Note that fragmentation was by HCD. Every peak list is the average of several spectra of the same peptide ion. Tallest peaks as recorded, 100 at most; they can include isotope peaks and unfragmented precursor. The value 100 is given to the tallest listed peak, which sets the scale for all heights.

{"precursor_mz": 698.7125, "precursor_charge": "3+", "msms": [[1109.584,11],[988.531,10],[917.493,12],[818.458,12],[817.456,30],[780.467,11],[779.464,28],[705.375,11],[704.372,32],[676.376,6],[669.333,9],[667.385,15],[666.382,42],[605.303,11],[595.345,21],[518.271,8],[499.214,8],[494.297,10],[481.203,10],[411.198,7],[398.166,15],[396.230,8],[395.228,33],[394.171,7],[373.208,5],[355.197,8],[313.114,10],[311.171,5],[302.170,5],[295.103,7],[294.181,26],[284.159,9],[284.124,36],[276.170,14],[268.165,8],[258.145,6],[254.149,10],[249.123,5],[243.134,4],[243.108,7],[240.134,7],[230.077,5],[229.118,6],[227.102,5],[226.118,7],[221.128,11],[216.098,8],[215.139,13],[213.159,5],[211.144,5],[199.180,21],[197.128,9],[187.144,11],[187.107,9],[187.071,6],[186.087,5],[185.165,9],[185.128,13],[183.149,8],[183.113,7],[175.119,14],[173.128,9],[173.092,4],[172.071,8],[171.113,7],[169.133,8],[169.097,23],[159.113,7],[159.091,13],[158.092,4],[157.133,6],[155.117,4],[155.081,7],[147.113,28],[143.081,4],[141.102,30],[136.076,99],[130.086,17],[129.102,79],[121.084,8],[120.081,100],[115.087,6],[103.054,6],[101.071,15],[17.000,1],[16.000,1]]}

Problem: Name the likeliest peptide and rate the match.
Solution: FKGNASVLPADNTLATVTFK
Posterior probability: 99%

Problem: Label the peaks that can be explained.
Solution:
* 120.081 = F immonium
* 129.102 = y1-H2O+
* 666.382 = y6+
* 284.124 = int PAD
* 395.228 = y3+
* 704.372 = b7+
* 817.456 = b8+
* 147.113 = y1+
* 779.464 = y7+
* 294.181 = y2+
* 595.345 = y5+
* 130.086 = y1-NH3+
* 398.166 = int PADN
* 667.385 = y6+ M+1
* 276.170 = b2+
* 818.458 = b8+ M+1
* 1109.584 = y10+
* 705.375 = b7+ M+1
* 605.303 = b6+
* 780.467 = y7+ M+1
* 494.297 = y4+
* 284.159 = int TVT-H2O
* 396.230 = y3+ M+1
* 121.084 = F immonium M+1
* 518.271 = b5+
* 499.214 = int PADNT
* 243.108 = int GNA
* 240.134 = int ASV-H2O
* 676.376 = a7+
* 258.145 = int ASV
* 373.208 = int ATVT
* 302.170 = int TVT
* 158.092 = b3-H2O++

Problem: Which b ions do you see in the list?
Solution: b2, b5, b6, b7 and b8.